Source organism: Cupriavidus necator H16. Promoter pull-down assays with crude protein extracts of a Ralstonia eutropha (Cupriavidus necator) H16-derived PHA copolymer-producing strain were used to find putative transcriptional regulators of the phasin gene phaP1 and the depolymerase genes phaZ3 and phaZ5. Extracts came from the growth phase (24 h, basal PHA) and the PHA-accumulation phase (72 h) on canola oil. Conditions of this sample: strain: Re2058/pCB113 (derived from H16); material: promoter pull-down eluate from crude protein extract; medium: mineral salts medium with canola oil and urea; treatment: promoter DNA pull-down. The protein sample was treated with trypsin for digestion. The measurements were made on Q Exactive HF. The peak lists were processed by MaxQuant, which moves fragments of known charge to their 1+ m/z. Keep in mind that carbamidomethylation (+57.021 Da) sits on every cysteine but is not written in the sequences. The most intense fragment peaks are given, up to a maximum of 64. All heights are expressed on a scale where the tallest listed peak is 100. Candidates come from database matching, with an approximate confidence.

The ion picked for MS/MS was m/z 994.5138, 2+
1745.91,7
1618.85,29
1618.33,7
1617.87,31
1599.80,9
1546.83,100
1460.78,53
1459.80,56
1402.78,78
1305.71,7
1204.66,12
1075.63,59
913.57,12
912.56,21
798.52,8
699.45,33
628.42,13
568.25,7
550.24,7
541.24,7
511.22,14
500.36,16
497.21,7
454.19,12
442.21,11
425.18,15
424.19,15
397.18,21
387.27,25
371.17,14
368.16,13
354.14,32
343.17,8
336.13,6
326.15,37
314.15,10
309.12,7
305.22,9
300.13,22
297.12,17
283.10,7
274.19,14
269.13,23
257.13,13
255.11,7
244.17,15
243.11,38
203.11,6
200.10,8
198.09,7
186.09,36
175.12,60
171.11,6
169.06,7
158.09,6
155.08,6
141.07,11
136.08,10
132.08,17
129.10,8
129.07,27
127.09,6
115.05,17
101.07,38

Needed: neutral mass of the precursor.
Take the m/z, subtract 1.00728, multiply what remains by 2, and you get 1987.013 Da.

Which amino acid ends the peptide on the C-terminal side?
Arginine, symbol R.

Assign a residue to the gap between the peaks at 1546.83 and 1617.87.
A difference of 71.04 is observed; it matches alanine (A), residue mass 71.04.

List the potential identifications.
GGQGAASGPTEYNVAQILVR (prob. 0.99)

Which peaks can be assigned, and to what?
immonium Q 101.07, b_2 115.05, internal GP-28 127.09, internal GA 129.07, immonium Y 136.08, internal GP 155.08, y_1-17 158.09, internal VA 171.11, y_1 175.12, internal GQ 186.09, internal AQ 200.10, b_3 243.11, internal QGA 257.13, y_2 274.19, b_4-17 283.10, b_4 300.13, internal GQGA 314.15, a_5 343.17, b_5-17 354.14, b_5 371.17, y_3 387.27, b_6-18 424.19, b_6-17 425.18, b_6 442.21, y_4 500.36, b_7-18 511.22, b_8-18 568.25, y_5 628.42, y_6 699.45, y_7 798.52, y_8 912.56, y_9 1075.63, y_10 1204.66, y_11 1305.71, y_12 1402.78, y_13 1459.80, y_14 1546.83, y_15 1617.87, y_17 1745.91

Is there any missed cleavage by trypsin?
Zero missed sites.

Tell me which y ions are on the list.
y1, y2, y3, y4, y5, y6, y7, y8, y9, y10, y11, y12, y13, y14, y15 and y17.